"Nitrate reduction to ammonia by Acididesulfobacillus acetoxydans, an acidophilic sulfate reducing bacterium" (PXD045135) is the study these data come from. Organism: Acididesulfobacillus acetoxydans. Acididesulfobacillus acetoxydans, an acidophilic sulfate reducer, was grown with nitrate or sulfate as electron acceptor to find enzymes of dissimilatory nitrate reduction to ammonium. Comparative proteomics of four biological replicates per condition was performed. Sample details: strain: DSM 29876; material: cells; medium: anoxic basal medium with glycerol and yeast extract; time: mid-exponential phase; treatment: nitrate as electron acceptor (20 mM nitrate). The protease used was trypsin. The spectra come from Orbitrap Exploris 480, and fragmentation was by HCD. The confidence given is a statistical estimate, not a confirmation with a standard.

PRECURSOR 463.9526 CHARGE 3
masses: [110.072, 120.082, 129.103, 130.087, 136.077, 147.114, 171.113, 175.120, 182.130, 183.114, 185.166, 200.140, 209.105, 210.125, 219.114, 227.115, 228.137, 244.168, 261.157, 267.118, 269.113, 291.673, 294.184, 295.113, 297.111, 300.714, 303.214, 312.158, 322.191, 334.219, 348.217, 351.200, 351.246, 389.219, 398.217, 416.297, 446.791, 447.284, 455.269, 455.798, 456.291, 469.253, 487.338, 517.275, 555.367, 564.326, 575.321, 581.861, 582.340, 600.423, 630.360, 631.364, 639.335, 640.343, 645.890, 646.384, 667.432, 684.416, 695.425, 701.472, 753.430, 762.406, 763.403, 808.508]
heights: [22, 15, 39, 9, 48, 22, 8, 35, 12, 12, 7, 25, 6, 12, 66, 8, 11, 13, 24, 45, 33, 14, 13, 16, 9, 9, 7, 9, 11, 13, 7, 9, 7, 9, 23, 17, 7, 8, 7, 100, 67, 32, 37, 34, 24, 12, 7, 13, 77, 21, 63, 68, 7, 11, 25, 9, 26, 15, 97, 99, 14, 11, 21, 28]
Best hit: VQRPTLILAHNK
Chance of being right: 0.99
Other possibilities: -
PTMs: none | Precursor error: +7.7 ppm | Explained intensity: 33% | Bonds covered: 9 of 11 | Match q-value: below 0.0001 | From protein: UvrABC system protein B (uvrB, A0A8S0XAC8) | Organism: Acididesulfobacillus acetoxydans
Explained peaks: [(110.072, "H immonium"), (129.103, "y1-18"), (130.087, "y1-17"), (147.114, "y1"), (200.140, "a2"), (210.125, "b2-18"), (228.137, "b2"), (261.157, "y2"), (291.673, "b5^2+"), (322.191, "LAH internal"), (348.217, "b6^2+"), (398.217, "y3"), (469.253, "y4"), (564.326, "b5-18"), (581.861, "y10^2+"), (582.340, "b5"), (645.890, "y11^2+"), (667.432, "a6"), (695.425, "b6"), (808.508, "b7")]